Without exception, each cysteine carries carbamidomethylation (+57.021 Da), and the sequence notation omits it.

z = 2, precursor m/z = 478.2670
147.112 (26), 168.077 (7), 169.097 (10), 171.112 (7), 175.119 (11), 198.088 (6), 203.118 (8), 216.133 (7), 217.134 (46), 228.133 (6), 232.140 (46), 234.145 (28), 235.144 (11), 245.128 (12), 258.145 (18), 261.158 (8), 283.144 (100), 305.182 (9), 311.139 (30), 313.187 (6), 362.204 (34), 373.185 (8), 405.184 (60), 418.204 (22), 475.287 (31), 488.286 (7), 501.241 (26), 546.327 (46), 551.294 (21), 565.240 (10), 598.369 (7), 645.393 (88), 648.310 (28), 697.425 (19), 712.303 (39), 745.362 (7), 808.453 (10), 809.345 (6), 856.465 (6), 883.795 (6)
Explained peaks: 147.11 is y1; 234.15 is y2; 305.18 is y3; 362.20 is y4; 475.29 is y5; 546.33 is y6; 645.39 is y7; 808.45 is y8; 311.14 is b2; 216.13 is y2-H2O; 283.14 is a2; 171.11 is internal-VA; 313.19 is internal-ALGA
Peptide: FYVALGASK (near certain)
PTMs: none; Formula: C46H70N10O12; Theoretical neutral mass: 954.5175 Da; Matched intensity: 48%; Cleavages seen: 8 of 8; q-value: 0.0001; Neutral mass: 954.519 Da; Residues whose order the peaks leave open: none

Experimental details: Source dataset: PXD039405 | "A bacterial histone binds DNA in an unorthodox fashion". Sample conditions: organism: Bdellovibrio bacteriovorus; material: cells; extract: whole cell extract; method: Q Exactive, HCD, 120 min gradient. Cleaved with trypsin. The technique used to fragment the peptides was HCD.